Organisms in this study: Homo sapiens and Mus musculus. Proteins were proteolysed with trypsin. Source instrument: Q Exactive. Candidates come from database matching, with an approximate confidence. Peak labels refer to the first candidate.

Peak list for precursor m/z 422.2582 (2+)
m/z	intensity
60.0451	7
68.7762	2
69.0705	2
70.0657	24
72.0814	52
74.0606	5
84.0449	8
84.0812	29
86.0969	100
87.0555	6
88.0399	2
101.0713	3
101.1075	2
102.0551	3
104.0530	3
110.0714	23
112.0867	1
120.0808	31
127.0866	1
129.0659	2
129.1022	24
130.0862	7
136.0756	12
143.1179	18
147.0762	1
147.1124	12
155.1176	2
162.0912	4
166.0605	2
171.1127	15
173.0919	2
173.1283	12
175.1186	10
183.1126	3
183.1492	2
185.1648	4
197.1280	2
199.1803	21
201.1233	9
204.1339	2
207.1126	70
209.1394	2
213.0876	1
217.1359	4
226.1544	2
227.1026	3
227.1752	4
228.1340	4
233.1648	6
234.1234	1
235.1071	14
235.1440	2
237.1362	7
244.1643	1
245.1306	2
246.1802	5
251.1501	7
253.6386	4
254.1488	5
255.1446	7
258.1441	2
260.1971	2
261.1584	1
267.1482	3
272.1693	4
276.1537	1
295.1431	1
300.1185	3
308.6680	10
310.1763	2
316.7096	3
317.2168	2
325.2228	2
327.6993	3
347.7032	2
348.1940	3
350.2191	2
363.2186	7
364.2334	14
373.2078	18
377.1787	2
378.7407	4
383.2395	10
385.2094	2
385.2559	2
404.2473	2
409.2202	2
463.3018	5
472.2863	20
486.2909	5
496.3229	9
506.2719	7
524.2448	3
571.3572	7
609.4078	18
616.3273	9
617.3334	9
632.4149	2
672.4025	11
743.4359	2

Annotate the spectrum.
- 147.1124: y1
- 246.1802: y2
- 383.2395: y3
- 496.3229: y4
- 609.4078: y5
- 378.7407: y6^2
- 235.1071: b2
- 348.1940: b3
- 129.1022: y1-H2O
- 130.0862: y1-NH3
- 60.0451: a1
- 207.1126: a2
- 199.1803: LI-CO internal
- 209.1394: HV-CO internal
- 227.1752: LI internal
- 233.1648: FL-CO internal
- 237.1362: HV internal
- 251.1501: IH internal
- 261.1584: FL internal
- 350.2191: IHV internal
- 364.2334: LIH internal
- 463.3018: LIHV internal
- 72.0814: Imm-V
- 84.0812: Imm-K-NH3
- 86.0969: Imm-L/I
- 101.1075: Imm-K
- 110.0714: Imm-H
- 120.0808: Imm-F

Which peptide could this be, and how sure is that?
SFLIHVK
Posterior probability: 99%

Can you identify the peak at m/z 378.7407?
At m/z 378.7407: y6^2, corresponding to the last 6 residues (FLIHVK), charge 2+.

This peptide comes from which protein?
Dual E2 ubiquitin-conjugating enzyme/E3 ubiquitin-protein ligase BIRC6 (BIRC6, Q9NR09, Homo sapiens), residues 1219 to 1225; number of other genes with the same peptide: 1.